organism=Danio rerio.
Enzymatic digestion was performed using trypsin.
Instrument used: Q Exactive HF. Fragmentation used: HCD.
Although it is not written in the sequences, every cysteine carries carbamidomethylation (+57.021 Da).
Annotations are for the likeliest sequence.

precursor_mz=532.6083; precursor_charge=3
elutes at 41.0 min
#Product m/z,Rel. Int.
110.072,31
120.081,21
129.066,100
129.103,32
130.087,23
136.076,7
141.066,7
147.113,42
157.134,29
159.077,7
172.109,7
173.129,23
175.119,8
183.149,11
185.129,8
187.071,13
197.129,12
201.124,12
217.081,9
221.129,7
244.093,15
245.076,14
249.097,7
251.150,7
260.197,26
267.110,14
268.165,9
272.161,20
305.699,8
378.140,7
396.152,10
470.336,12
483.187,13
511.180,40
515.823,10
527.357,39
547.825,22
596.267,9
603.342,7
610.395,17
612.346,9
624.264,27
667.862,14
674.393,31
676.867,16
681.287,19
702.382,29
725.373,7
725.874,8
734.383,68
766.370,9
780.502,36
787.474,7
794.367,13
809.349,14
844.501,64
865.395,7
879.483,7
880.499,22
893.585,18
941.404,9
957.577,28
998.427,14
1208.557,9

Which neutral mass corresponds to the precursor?
A neutral mass of 1594.803 Da follows from (m/z − 1.00728) × 3.

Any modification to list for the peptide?
Affirmative: oxidation on M10.

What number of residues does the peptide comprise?
It contains 15 residues.

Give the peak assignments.
m/z 147.113: y1+
m/z 260.197: y2+
m/z 470.336: y4+
m/z 527.357: y5+
m/z 674.393: y6+
m/z 787.474: y7+
m/z 844.501: y8+
m/z 957.577: y9+
m/z 547.825: y10++
m/z 612.346: y11++
m/z 676.867: y12++
m/z 734.383: y13++
m/z 129.066: b2+
m/z 244.093: b3+
m/z 809.349: b8+
m/z 129.103: y1-H2O+
m/z 130.087: y1-NH3+
m/z 610.395: y6-CH4SO+
m/z 780.502: y8-CH4SO+
m/z 893.585: y9-CH4SO+
m/z 515.823: y10-CH4SO++
m/z 603.342: y11-H2O++
m/z 667.862: y12-H2O++
m/z 702.382: y13-CH4SO++
m/z 725.373: y13-H2O++
m/z 725.874: y13-NH3++
m/z 159.077: int AD-CO
m/z 187.071: int AD
m/z 217.081: int DE-CO
m/z 245.076: int DE
m/z 249.097: int EH-H2O
m/z 251.150: int HL
m/z 267.110: int EH
m/z 268.165: int GPI
m/z 378.140: int EEH-H2O
m/z 396.152: int EEH
m/z 511.180: int DEEH
m/z 110.072: imm(H)

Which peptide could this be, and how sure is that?
GADEEHLGIM(ox)GPIIK
Certainty: very strong